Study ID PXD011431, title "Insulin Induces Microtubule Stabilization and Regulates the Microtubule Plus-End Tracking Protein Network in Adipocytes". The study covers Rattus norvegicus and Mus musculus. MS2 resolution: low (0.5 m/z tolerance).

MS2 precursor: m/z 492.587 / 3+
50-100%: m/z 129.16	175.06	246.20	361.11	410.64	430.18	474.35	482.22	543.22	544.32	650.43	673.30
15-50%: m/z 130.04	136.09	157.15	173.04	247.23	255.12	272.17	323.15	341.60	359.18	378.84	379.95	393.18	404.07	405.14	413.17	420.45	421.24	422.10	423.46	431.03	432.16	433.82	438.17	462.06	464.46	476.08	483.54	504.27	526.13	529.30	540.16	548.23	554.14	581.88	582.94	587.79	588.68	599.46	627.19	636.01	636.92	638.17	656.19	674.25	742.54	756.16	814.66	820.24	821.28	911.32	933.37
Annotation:
175.06: y1+
272.17: y2+
359.18: y3+
393.18: y7-H2O++
410.64: b6++
413.17: b3+ or y4-NH3+
430.18: y4+
431.03: y4+ M+1
476.08: y8++
526.13: b4+
543.22: y5+
673.30: b5+
674.25: b5+ M+1
820.24: b6+
933.37: b7+
Best candidate: M(ox)QHLFM(ox)ILASPR
Est. probability: 0.99
Modified residues: oxidation on M1 and oxidation on M6
Matched intensity: 29%
Bonds covered: 8 of 11
Neutral mass: 1474.739 Da
Order taken from the database: M1-L4